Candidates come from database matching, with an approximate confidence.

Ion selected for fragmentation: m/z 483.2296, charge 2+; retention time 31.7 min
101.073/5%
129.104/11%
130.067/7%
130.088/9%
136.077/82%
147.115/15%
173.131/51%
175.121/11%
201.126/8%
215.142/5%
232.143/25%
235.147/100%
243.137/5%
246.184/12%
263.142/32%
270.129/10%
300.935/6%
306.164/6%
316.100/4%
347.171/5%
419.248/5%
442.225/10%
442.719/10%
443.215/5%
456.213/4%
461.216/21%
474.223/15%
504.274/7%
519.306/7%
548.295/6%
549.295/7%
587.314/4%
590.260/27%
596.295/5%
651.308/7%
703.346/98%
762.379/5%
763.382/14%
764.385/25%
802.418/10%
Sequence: QWM(ox)EEVK
Confidence: good, 90%
Modifications: oxidation on M3
Precursor error: +12.7 ppm
Share of listed intensity explained: 12%
Order not shown by the fragments: Q1-W2
Peak assignments: y1 at 147.115, y2 at 246.184, y4 at 504.274, y5 at 651.308, y1-H2O at 129.104, y1-NH3 at 130.088, a1 at 101.073, prec-H2O 2+ at 474.223

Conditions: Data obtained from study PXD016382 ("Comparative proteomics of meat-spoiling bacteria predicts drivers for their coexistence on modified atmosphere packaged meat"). The sample: material: bacterial cells; medium: meat simulation medium; time: exponential growth phase. Proteins were proteolysed with trypsin. Mass spectrometer: Q Exactive HF-X. Fragmentation method: HCD.